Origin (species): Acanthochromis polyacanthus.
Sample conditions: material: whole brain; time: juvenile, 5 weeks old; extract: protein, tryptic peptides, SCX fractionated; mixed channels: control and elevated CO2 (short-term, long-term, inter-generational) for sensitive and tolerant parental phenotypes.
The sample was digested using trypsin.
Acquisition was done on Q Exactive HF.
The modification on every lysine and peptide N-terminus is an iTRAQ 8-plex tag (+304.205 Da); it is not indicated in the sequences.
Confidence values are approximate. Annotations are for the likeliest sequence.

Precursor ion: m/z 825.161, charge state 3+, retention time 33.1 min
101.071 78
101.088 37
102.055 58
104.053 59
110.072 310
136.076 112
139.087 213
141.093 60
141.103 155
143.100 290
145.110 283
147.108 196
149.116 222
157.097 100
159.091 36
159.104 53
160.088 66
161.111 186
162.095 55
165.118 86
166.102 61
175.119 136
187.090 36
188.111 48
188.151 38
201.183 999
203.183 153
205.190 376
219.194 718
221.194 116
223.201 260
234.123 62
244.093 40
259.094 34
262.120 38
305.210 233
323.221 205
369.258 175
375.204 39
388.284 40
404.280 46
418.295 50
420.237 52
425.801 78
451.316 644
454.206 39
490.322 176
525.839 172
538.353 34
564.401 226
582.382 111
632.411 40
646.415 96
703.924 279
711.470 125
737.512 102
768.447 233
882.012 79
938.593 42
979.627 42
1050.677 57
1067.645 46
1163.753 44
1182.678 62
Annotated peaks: 101.07 [Q immonium] | 102.06 [E immonium] | 305.21 [cleaved tag] | 369.26 [b1^2] | 375.20 [int INF] | 425.80 [b2^2] | 451.32 [y1] | 490.32 [b3^2] | 525.84 [b4^2] | 564.40 [y2] | 582.38 [b5^2] | 646.42 [b6^2] | 703.92 [b7^2] | 711.47 [y3] | 737.51 [b1] | 768.45 [b8^2] | 882.01 [b10^2] | 938.59 [y5] | 979.63 [b3] | 1050.68 [b4] | 1067.65 [y6] | 1163.75 [b5] | 1182.68 [y7]
Possible identities:
1. KIEALQDEINFLK: very high
PTMs: only the fixed ones
Elemental formula: C92[13C]21H189N26[15N]3O31
Theoretical neutral mass: 2472.4720 Da
Intensity explained: 34%
Bonds covered: 11 of 12
Residues the ladder does not order: I9-N10